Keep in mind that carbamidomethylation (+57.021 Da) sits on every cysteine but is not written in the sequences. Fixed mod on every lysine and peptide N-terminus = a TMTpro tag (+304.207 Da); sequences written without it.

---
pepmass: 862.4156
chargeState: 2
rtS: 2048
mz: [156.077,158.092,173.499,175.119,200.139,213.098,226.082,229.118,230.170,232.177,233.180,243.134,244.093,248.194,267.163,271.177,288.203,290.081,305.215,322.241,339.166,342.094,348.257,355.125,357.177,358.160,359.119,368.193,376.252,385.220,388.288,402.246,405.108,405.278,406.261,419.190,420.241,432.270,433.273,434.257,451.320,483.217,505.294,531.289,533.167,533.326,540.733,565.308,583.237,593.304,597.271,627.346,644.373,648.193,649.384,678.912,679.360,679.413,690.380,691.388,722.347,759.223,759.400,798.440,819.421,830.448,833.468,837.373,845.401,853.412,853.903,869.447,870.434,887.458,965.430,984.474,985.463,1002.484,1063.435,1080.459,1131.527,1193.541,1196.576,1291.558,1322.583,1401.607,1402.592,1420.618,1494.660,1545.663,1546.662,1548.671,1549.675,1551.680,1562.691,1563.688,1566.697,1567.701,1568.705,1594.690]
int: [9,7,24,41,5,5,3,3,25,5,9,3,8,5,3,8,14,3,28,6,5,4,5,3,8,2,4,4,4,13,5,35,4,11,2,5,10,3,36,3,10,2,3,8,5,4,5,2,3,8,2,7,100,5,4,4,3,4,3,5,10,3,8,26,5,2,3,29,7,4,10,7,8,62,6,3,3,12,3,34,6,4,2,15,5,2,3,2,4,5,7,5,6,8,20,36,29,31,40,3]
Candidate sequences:
1) QCEDQDLENLR (99%)
PTMs: only the fixed ones | Chemical formula: C63[13C]7H115N19[15N]2O27S | Calculated mass: 1722.8168 Da | Mass error: -0.1 ppm | Matched intensity: 56% | Backbone bonds with an ion: 10 of 10 | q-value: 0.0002 | Protein match: Complement component C7 (C7, A0ABK0M8W6) | Taxon: Rattus norvegicus | Order not shown by the fragments: none
Annotation: 175.12: y_1 | 288.20: y_2 | 402.25: y_3 | 531.29: y_4 | 644.37: y_5 | 759.40: y_6 | 887.46: y_7 | 1002.48: y_8 | 1131.53: y_9 | 1291.56: y_10 | 433.27: b_1 | 593.30: b_2 | 722.35: b_3 | 837.37: b_4 | 965.43: b_5 | 1080.46: b_6 | 1193.54: b_7 | 1322.58: b_8 | 158.09: y_1-NH3 | 271.18: y_2-NH3 | 385.22: y_3-NH3 | 627.35: y_5-NH3 | 869.45: y_7-H2O | 870.43: y_7-NH3 | 984.47: y_8-H2O | 985.46: y_8-NH3 | 1063.44: b_6-NH3 | 405.28: a_1 | 565.31: a_2 | 853.41: precursor-H2O++ | 853.90: precursor-NH3++ | 229.12: internal DL | 243.13: internal LE | 244.09: internal DQ | 290.08: internal CE | 357.18: internal QDL | 358.16: internal DLE | 359.12: internal DQD | 405.11: internal CED | 533.17: internal CEDQ | 305.22: whole tag

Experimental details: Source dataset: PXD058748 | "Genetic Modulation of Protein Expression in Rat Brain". The sample was prepared from Rattus norvegicus. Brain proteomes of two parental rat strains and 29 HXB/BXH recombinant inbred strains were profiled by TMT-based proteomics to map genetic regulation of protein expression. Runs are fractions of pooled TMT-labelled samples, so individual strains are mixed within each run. Sample details: material: whole brain. Proteins were subjected to digestion with trypsin. Spectra were acquired by HCD fragmentation; the instrument was Orbitrap Fusion.